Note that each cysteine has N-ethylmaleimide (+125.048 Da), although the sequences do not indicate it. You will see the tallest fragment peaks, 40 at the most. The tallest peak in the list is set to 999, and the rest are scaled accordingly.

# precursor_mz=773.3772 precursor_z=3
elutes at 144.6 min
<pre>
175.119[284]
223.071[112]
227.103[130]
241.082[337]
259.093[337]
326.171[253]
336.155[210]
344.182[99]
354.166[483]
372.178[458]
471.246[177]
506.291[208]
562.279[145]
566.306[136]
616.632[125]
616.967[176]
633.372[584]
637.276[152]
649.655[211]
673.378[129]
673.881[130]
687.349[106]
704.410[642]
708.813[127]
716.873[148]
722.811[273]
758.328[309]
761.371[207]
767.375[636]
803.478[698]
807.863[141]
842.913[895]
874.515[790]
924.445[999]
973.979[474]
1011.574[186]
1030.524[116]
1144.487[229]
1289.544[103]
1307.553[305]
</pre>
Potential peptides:
- (+42.01)-ESIVYHDGSNYHAVAPLTFR - 80%
Measured neutral mass: 2317.110 Da
Interpreted peaks: 924.445 y16²⁺, 842.913 y15²⁺, 874.515 y8, 803.478 y7, 704.410 y6, 767.375 prec-H2O³⁺, 633.372 y5, 354.166 b3-H2O, 973.979 y17²⁺, 372.178 b3, 259.093 b2, 241.082 b2-H2O, 758.328 b13²⁺, 1307.553 b11, 175.119 y1, 722.811 b12²⁺, 1144.487 b10, 649.655 y17³⁺, 506.291 y9²⁺, 1011.574 y9, 471.246 b4, 716.873 y13²⁺, 807.863 b14²⁺, 1030.524 y18²⁺, 687.349 y18³⁺, 1289.544 b11-H2O, 344.182 a3

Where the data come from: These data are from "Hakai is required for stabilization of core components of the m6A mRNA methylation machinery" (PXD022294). The biological source of the sample is Drosophila melanogaster. Sample conditions: strain: S2R+; material: cells; genotype: control knockdown (lacZ dsRNA). Peptides were produced with trypsin as the protease. Instrument used: Q Exactive Plus. Fragmentation used: HCD.